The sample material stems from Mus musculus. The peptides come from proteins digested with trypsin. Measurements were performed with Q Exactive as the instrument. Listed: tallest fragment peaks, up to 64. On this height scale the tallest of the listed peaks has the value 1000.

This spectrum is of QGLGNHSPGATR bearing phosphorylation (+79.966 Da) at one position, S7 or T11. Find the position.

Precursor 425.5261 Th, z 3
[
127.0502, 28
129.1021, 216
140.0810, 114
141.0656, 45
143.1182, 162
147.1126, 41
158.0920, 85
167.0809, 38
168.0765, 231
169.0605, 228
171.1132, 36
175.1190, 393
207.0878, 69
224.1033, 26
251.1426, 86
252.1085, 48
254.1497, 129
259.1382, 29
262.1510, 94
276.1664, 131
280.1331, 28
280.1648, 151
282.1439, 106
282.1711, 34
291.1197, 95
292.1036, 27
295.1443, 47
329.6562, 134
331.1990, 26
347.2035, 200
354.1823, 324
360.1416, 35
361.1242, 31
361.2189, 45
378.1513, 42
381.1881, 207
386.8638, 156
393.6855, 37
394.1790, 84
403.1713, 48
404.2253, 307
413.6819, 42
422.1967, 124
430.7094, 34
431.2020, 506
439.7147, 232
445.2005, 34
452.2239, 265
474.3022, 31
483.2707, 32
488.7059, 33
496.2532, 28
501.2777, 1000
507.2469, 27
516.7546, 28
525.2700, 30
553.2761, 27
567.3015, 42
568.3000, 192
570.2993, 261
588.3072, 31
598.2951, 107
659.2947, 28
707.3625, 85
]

The site turns out to be S7: QGLGNHS(ph)PGATR. With the modification on S7 there is a fit to y3 at 347.2035, y4 at 404.2253 and y5 at 501.2777; with it on T11 there is not.

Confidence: 99%
Interpreted peaks:
int. GL-CO	143.1182
a2	158.0920
b2-H2O	168.0765
b2-NH3	169.0605
int. GL	171.1132
y1	175.1190
y5²⁺	251.1426
int. NH	252.1085
y2-NH3	259.1382
y2	276.1664
b3-NH3	282.1439
b6-H2O²⁺	295.1443
y3	347.2035
y7-H3PO4²⁺	354.1823
y7²⁺	403.1713
y4	404.2253
y9-H3PO4²⁺	439.7147
b5-H2O	452.2239
y5-H2O	483.2707
y9²⁺	488.7059
y10-H3PO4²⁺	496.2532
y5	501.2777
y6-H3PO4	570.2993
y7-H3PO4	707.3625